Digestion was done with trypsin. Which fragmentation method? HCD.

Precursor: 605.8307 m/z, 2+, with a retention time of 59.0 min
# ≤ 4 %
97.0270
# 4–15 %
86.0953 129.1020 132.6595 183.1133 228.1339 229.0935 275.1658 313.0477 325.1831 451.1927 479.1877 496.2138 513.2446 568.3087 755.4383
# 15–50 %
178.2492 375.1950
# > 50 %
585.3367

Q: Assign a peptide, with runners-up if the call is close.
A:
1) LNNNGIPINNK (prob. 99%)

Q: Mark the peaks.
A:
375.1950 → y3
585.3367 → y5
755.4383 → y7
228.1339 → b2
513.2446 → b5
129.1020 → y1-H2O
568.3087 → y5-NH3
496.2138 → b5-NH3
229.0935 → int(NN)
86.0953 → L/I immonium

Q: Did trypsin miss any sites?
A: Missed sites: 0.

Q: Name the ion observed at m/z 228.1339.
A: m/z 228.1339 is identified as b2, representing the first 2 residues (LN), charge 1+.

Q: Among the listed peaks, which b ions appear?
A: b2 and b5.

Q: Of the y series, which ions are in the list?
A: y3, y5 and y7.